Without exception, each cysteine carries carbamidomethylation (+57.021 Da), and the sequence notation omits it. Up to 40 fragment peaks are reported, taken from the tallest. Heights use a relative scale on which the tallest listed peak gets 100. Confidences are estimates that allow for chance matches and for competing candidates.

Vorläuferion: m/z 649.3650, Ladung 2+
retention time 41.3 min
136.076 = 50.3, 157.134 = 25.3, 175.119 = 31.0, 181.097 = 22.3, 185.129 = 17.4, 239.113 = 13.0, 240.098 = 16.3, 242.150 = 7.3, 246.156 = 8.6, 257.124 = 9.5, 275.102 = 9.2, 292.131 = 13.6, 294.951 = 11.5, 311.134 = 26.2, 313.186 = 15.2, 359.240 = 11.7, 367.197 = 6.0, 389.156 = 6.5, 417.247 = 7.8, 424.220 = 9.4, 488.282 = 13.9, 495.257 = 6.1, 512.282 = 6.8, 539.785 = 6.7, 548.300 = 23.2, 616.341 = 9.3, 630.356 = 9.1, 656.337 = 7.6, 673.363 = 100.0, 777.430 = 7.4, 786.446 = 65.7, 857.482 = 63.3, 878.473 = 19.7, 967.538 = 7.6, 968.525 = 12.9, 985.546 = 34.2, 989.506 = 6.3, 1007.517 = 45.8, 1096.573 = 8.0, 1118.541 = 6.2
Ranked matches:
1) ALQQALGQELAR (high)
Formula: C55H96N18O18 | Monoisotopic mass: 1296.7150 Da | Source protein: Integrator complex subunit 1 (INTS1, Q8N201) | Location: 1379-1390 | Taxon: Homo sapiens | Measured neutral mass: 1296.715 Da
What each peak is: 157.134 [a2], 175.119 [y1], 185.129 [b2], 242.150 [internal-LQ], 246.156 [y2], 257.124 [internal-QQ], 313.186 [b3], 359.240 [y3], 424.220 [b4-NH3], 488.282 [y4], 495.257 [b5-NH3], 512.282 [b5], 548.300 [y10-H2O(2+)], 616.341 [y5], 656.337 [y6-NH3], 673.363 [y6], 786.446 [y7], 857.482 [y8], 967.538 [y9-H2O], 985.546 [y9], 1096.573 [y10-NH3]

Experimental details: Source organism: Homo sapiens. Dissociation method: HCD.